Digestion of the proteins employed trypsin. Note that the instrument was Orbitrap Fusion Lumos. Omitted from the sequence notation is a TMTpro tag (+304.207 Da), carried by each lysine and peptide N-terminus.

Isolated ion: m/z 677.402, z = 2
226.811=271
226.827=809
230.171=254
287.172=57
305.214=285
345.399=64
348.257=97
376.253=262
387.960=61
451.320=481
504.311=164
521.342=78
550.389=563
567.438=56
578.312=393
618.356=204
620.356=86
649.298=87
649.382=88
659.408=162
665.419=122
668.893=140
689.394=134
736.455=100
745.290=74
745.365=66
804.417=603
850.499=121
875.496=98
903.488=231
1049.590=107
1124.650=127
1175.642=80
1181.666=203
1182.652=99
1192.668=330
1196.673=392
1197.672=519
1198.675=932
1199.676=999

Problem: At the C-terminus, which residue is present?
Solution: Lysine, K.

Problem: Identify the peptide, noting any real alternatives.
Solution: AQNADVK
Match probability: 0.99

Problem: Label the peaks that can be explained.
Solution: 305.214 [intact tag] | 348.257 [a1] | 376.253 [b1] | 451.320 [y1] | 504.311 [b2] | 550.389 [y2] | 618.356 [b3] | 665.419 [y3] | 668.893 [precursor-17^2+] | 689.394 [b4] | 736.455 [y4] | 804.417 [b5] | 850.499 [y5] | 875.496 [a6] | 903.488 [b6]

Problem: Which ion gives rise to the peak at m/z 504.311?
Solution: The peak at m/z 504.311 is assigned to b2, which represents the first 2 residues (AQ), charge 1+.

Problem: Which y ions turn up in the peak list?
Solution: y1, y2, y3, y4 and y5.

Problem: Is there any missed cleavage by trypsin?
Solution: None were missed.

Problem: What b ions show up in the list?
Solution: b1, b2, b3, b4, b5 and b6.